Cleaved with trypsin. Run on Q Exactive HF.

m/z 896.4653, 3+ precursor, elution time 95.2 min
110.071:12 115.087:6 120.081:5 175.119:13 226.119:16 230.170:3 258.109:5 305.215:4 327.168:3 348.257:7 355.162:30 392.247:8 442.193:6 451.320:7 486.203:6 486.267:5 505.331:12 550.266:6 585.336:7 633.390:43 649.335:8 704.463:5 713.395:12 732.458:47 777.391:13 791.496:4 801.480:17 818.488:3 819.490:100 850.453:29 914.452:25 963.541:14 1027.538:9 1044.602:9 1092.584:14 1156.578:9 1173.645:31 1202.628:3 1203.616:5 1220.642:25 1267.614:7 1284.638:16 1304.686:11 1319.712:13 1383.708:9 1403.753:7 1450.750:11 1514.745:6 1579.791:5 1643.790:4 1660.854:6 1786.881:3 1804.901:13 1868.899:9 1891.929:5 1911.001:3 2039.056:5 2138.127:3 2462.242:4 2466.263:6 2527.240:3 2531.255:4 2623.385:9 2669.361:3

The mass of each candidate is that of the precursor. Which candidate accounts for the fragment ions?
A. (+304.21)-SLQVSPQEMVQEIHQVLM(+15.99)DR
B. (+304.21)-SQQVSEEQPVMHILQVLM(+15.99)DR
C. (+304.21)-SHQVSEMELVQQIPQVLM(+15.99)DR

It's A: (+304.21)-SLQVSPQEMVQEIHQVLM(+15.99)DR. Matched fragment ions of the b and y series: 25 for A, 8 for B and 8 for C.

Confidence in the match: high
Assigned peaks: y1 at 175.12, y4 at 550.27, y5 at 649.34, y6 at 777.39, y7 at 914.45, y8 at 1027.54, y9 at 1156.58, y10 at 1284.64, y11 at 1383.71, y12 at 1514.75, y13 at 1643.79, y15 at 1868.90, b1 at 392.25, b2 at 505.33, b3 at 633.39, b4 at 732.46, b5 at 819.49, b7 at 1044.60, b8 at 1173.65, b9 at 1304.69, b10 at 1403.75, b12 at 1660.85, b14 at 1911.00, b15 at 2039.06, b16 at 2138.13, y4-CH4SO at 486.27, y5-CH4SO at 585.34, y6-CH4SO at 713.40, y7-CH4SO at 850.45, y8-CH4SO at 963.54, y9-CH4SO at 1092.58, y10-CH4SO at 1220.64, y10-NH3 at 1267.61, y11-CH4SO at 1319.71, y12-CH4SO at 1450.75, y13-CH4SO at 1579.79, y15-CH4SO at 1804.90, y16-CH4SO at 1891.93, b5-H2O at 801.48, a4 at 704.46, a5 at 791.50, int PQ at 226.12, int QE at 258.11, int PQE at 355.16, int SPQE at 442.19, int PQEM at 486.20, Imm-H at 110.07, whole tag at 305.22